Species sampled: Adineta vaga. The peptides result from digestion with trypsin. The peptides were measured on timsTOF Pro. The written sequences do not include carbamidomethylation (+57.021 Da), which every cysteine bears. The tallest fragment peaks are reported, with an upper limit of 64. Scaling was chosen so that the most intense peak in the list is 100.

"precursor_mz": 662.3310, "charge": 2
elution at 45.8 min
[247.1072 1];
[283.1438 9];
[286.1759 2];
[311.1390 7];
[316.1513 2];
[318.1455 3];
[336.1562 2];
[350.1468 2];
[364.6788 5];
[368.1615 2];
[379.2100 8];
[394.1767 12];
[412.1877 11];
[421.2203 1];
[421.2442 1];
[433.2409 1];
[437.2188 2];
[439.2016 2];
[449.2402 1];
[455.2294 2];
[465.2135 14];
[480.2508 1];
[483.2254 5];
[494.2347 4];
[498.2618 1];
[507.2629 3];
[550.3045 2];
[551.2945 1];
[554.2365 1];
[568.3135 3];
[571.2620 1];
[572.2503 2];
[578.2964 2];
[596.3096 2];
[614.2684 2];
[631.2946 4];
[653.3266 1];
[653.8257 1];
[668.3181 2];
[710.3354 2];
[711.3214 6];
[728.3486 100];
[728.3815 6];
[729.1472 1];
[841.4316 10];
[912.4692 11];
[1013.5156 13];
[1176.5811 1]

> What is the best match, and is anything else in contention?
FYTAIPHDFGR [firm]

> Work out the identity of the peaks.
283.1438 a2, 286.1759 internal TAI, 311.1390 b2, 316.1513 y5²⁺, 318.1455 internal YTA-H2O, 336.1562 internal YTA, 350.1468 internal PHD, 364.6788 y6²⁺, 379.2100 y3, 394.1767 b3-H2O, 412.1877 b3, 421.2203 y7²⁺, 449.2402 internal YTAI, 455.2294 a4, 465.2135 b4-H2O, 483.2254 b4, 494.2347 y4, 498.2618 y9-H2O²⁺, 507.2629 y9²⁺, 554.2365 internal PHDFG, 568.3135 a5, 578.2964 b5-H2O, 596.3096 b5, 614.2684 y5-NH3, 631.2946 y5, 653.3266 precursor-H2O²⁺, 653.8257 precursor-H2O²⁺ iso1, 710.3354 y6-H2O, 711.3214 y6-NH3, 728.3486 y6, 841.4316 y7, 912.4692 y8, 1013.5156 y9, 1176.5811 y10

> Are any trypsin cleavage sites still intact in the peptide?
None present.

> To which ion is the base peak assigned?
The identity of the m/z 728.3486 peak is y6: the last 6 residues (PHDFGR), charge 1+.

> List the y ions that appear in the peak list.
y3, y4, y5, y6, y7, y8, y9 and y10.

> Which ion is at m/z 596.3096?
m/z 596.3096 is assigned as b5, that is, the first 5 residues (FYTAI), charge 1+.